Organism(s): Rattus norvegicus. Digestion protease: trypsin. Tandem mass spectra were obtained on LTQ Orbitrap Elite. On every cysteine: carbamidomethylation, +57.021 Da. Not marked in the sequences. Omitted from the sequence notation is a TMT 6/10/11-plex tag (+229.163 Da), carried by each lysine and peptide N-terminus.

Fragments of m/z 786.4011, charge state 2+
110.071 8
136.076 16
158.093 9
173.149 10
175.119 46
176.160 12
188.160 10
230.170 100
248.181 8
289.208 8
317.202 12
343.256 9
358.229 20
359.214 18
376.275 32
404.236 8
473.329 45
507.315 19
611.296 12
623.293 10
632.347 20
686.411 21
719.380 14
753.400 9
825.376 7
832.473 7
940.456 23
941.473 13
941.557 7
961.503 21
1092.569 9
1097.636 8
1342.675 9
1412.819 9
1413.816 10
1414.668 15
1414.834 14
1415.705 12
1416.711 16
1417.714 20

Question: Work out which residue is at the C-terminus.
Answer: Residue: arginine (R).

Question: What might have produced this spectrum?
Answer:
  SSLDSIEMAYAR	secure, 99%

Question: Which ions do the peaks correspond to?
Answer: 136.08: immonium Y; 158.09: y1-NH3; 175.12: y1; 230.17: whole tag; 289.21: a1; 317.20: b1; 404.24: b2; 611.30: y5; 632.35: b4; 719.38: b5; 940.46: y8; 961.50: b7

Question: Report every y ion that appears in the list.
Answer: y1, y5 and y8.

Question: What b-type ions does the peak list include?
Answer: b1, b2, b4, b5 and b7.

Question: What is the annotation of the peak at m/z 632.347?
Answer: You are looking at b4 at m/z 632.347, which corresponds to the first 4 residues (SSLD), charge 1+.